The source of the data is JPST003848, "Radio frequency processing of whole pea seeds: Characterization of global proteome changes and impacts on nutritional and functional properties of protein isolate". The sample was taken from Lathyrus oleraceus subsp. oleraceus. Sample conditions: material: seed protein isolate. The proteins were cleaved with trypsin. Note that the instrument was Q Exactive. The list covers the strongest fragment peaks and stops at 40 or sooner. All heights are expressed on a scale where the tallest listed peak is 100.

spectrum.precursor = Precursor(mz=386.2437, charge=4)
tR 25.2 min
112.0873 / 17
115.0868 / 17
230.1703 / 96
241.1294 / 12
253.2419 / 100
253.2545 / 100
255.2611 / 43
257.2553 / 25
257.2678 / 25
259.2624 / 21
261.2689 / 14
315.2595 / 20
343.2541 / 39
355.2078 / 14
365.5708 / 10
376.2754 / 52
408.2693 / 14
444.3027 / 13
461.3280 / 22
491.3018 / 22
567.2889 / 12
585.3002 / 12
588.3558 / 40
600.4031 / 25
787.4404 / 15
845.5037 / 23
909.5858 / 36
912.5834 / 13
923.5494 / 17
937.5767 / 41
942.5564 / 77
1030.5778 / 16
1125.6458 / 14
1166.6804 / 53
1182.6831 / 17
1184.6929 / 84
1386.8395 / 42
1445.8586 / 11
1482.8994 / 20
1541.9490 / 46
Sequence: (+229.16)-LTRPTRPDK(+229.16)
Estimated probability: 0.99
Formula: C62[13C]8H122N18[15N]2O18
Theoretical neutral mass: 1540.9455 Da
Mass error: +0.1 ppm
Explained intensity: 47%
Cleavages seen: 7 of 8
Source protein: Ribosomal protein L15 (KIW84_053305, A0A9D4WQ37)
Protein positions: 66-74
Measured neutral mass: 1540.946 Da
Peaks accounted for: 112.0873 [imm R-NH3], 230.1703 [whole tag], 315.2595 [a1], 343.2541 [b1], 355.2078 [TRP internal], 376.2754 [y1], 444.3027 [b2], 491.3018 [y2], 567.2889 [PTRPD internal], 588.3558 [y3], 600.4031 [b3], 845.5037 [y5], 937.5767 [b6-NH3], 942.5564 [y6], 1166.6804 [b8], 1182.6831 [y8-NH3], 1541.9490 [precursor]